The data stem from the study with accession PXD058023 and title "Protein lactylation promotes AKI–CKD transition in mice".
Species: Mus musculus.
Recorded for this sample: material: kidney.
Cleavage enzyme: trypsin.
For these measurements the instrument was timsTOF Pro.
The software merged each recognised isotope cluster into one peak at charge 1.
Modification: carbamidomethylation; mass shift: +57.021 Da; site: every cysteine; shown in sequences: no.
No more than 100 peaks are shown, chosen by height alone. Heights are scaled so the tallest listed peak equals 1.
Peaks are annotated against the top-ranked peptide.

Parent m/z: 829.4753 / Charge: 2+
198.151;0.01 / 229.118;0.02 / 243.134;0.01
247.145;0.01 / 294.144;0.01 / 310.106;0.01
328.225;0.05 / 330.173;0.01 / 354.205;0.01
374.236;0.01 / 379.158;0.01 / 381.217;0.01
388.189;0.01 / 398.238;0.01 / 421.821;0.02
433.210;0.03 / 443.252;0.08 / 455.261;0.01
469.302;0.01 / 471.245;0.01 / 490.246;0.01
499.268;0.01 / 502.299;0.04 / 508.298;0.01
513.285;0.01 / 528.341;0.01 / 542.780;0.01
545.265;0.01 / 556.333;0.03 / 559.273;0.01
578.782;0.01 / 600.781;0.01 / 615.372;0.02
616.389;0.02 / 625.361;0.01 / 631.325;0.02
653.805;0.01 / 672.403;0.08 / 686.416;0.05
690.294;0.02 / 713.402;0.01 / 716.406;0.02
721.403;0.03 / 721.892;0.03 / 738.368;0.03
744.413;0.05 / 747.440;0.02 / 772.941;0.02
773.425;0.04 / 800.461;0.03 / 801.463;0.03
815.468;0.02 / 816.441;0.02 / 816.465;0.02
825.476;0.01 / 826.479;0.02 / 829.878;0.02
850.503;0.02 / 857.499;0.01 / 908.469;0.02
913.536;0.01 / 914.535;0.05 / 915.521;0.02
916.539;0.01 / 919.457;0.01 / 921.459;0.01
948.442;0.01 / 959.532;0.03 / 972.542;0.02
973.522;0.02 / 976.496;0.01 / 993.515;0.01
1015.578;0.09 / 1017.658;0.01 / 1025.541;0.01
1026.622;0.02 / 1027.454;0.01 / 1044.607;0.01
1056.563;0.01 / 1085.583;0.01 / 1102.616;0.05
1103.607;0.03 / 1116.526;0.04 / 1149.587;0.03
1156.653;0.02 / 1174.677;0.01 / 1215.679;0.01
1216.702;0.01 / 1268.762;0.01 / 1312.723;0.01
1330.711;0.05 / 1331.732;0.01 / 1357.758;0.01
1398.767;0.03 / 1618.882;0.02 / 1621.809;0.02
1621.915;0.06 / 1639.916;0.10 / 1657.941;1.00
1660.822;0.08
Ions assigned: 374.24 -> y(3) | 502.30 -> y(4) | 615.37 -> y(5) | 686.42 -> y(6) | 815.47 -> y(7) | 914.54 -> y(8) | 1015.58 -> y(9) | 508.30 -> y(9)++ | 1102.62 -> y(10) | 1215.68 -> y(11) | 1330.71 -> y(12) | 772.94 -> y(13)++ | 328.23 -> b(2) | 443.25 -> b(3) | 556.33 -> b(4) | 744.41 -> b(6) | 972.54 -> b(8) | 1156.65 -> b(10) | 1398.77 -> b(12) | 1085.58 -> y(10)-NH3 | 1312.72 -> y(12)-H2O | 625.36 -> b(5)-H2O | 825.48 -> b(7)-H2O | 1025.54 -> b(9)-H2O | 513.29 -> b(9)-H2O++ | 528.34 -> a(4) | 1657.94 -> p
Rank 1: IK(hib)DLSTVEALQNLK
How sure: 0.90
Modifications: hydroxyisobutyrylation on K2
Elemental formula: C73H128N18O25
Error: +3.8 ppm
Bond coverage: 12 of 13
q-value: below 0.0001
Protein match: Acidic leucine-rich nuclear phosphoprotein 32 family member E (Anp32e, P97822)
Residues: 100-113
Species: Mus musculus
Precursor neutral mass: 1656.936 Da
Order not shown by the fragments: L13-K14